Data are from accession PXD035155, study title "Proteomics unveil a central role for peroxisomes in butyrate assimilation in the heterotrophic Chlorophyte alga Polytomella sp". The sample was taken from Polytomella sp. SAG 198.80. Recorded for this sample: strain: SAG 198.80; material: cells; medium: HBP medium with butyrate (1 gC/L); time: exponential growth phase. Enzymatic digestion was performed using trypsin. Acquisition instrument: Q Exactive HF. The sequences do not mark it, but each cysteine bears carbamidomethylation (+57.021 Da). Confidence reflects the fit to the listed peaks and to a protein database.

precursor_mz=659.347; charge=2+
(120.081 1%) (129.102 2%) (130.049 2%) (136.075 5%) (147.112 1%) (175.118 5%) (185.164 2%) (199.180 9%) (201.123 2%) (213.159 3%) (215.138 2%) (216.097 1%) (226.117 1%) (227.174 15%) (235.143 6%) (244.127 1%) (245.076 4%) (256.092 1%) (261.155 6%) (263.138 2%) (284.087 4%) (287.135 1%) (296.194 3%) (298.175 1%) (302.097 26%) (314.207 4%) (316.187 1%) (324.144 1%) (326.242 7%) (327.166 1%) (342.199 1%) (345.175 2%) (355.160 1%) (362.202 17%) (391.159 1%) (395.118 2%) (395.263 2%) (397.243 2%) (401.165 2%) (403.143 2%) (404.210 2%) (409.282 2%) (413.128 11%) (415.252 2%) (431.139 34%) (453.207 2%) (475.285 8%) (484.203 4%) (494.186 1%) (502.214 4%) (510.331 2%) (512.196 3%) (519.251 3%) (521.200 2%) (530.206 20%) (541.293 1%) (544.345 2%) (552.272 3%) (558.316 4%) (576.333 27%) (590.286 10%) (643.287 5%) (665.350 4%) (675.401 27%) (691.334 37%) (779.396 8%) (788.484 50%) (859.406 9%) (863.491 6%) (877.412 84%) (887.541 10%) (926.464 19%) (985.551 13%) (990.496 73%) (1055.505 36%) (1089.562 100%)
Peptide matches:
* [+42.0106]-SGDEVLVTITNK (prob. 99%)
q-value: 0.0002
Protein match: 3-hydroxyisobutyryl-CoA hydrolase (PPAR00522_LOCUS14719, A0A7S0YNW8)
Position in protein: 2-13
Precursor neutral mass: 1316.679 Da
Peak annotations: 129.102 -> y1-H2O; 130.049 -> b1; 147.112 -> y1; 244.127 -> y2-NH3; 261.155 -> y2; 284.087 -> b3-H2O; 296.194 -> int LVT-H2O; 298.175 -> int TIT-H2O; 302.097 -> b3; 314.207 -> int LVT; 316.187 -> int TIT; 342.199 -> int EVL; 345.175 -> y3-NH3; 362.202 -> y3; 401.165 -> int GDEV; 403.143 -> a4; 413.128 -> b4-H2O; 415.252 -> int VTIT; 431.139 -> b4; 475.285 -> y4; 502.214 -> a5; 512.196 -> b5-H2O; 530.206 -> b5; 558.316 -> y5-H2O; 576.333 -> y5; 643.287 -> b6; 675.401 -> y6; 788.484 -> y7
Probably co-isolated: IIVLWTANTER [z=2] - 175.118 -> y1; 227.174 -> b2; 326.242 -> b3; 519.251 -> y4; 590.286 -> y5; 691.334 -> y6; 877.412 -> y7; 990.496 -> y8; 1089.562 -> y9